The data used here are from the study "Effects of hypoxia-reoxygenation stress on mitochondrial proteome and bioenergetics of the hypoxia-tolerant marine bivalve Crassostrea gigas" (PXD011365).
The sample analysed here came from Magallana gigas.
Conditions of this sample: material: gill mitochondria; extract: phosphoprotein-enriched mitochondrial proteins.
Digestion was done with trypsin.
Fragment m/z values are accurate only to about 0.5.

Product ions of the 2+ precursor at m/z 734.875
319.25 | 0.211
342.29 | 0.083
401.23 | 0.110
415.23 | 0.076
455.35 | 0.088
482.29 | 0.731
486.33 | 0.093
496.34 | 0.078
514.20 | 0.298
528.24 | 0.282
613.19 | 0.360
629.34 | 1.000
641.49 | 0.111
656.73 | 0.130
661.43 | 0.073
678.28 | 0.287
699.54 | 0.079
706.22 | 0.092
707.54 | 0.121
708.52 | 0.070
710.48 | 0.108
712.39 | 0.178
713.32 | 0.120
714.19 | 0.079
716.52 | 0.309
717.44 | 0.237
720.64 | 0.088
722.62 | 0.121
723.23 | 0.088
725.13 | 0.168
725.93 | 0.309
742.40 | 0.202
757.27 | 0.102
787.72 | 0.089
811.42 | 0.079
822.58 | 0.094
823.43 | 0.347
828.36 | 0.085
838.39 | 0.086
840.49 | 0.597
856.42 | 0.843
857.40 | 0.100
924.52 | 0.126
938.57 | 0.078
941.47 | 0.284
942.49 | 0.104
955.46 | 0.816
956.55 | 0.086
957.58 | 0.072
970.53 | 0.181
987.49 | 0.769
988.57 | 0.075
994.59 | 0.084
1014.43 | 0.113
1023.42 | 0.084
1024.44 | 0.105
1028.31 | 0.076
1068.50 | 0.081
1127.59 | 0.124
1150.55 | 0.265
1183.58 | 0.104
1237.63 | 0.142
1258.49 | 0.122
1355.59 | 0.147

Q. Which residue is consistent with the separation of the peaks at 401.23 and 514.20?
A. Measured gap 112.97 versus residue mass 113.08: a match to leucine or isoleucine (L/I).

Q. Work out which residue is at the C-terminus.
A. Arginine, symbol R.

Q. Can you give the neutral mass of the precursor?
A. Neutral mass = 2 × (m/z − 1.00728) = 1467.735 Da.

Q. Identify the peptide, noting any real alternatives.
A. GVEDIVNIFYSGR - near certain

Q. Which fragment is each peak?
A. 319.25 is y3 | 482.29 is y4 | 629.34 is y5 | 742.40 is y6 | 856.42 is y7 | 955.46 is y8 | 1068.50 is y9 | 1183.58 is y10 | 656.73 is y11^2 | 401.23 is b4 | 514.20 is b5 | 613.19 is b6 | 840.49 is b8 | 987.49 is b9 | 1150.55 is b10 | 1237.63 is b11 | 838.39 is y7-18 | 938.57 is y8-17 | 496.34 is b5-18 | 823.43 is b8-17 | 970.53 is b9-17 | 486.33 is a5 | 725.93 is precursor-18^2 | 857.40 is y7 isotope | 956.55 is y8 isotope | 988.57 is b9 isotope

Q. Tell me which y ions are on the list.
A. y3, y4, y5, y6, y7, y8, y9, y10 and y11.

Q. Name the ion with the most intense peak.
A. m/z 629.34 = y5; the last 5 residues (FYSGR), charge 1+.